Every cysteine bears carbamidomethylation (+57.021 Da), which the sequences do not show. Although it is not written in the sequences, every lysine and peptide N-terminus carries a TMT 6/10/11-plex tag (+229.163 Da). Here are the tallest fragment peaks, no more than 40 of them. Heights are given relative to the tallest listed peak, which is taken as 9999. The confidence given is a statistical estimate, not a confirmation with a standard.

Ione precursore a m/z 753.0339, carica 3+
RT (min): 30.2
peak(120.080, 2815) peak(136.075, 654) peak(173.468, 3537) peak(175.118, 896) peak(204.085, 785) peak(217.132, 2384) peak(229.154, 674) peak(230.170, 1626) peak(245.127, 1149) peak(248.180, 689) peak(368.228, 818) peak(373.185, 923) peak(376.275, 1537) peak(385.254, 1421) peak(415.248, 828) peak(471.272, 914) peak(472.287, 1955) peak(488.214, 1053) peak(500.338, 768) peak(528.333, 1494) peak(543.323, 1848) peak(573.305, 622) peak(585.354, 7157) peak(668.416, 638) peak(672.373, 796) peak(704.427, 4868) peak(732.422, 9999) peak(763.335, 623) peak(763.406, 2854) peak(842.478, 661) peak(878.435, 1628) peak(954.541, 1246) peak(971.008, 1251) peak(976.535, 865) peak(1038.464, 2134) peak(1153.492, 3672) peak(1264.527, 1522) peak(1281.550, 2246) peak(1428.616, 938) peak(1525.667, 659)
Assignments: y1 +R (175.118) | y3 +PL (385.254) | y4 +S (472.287) | y5 +A (543.323) | y7 +GY (763.406) | y8 +D (878.435) | y9 +C (1038.464) | y10 +D (1153.492) | y11 +Q (1281.550) | y12 +F (1428.616) | y13 +P (1525.667) | y13^2+ (763.335) | b3 +GAG (415.248) | b4 +I (528.333) | b5 +G (585.354) | b6 +F (732.422) | b8 +PF (976.535) | y3-NH3 (368.228) | y11-NH3 (1264.527) | a4 (500.338) | a6 (704.427) | internal FP-CO (217.132) | internal FP (245.127) | internal PFQ (373.185) | internal PFQD (488.214) | imm(F) (120.080) | imm(Y) (136.075) | tag ion (230.170)
Peptide: GAGIGFPFQDCDGYASPLR
Estimated probability: 99%
Modifications: only the fixed ones | Chemical formula: C98[13C]4H150N25[15N]O30S | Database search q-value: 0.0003 | Source protein: DUF1996 domain-containing protein (CTHT_0027450, G0S751) | Position in protein: 195-213 | Taxon: Chaetomium thermophilum | Neutral mass: 2256.080 Da

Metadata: Sample source (organism): Thermochaetoides thermophila. The sample: strain: CGMCC 3.17990; material: mycelium; medium: CCM medium; time: 3 days growth; temperature: 30, 50 and 55 °C mixed in one TMT set; fraction: 8. Digestion protease: trypsin. The mass spectrometer used was Q Exactive Plus, with HCD as the fragmentation method.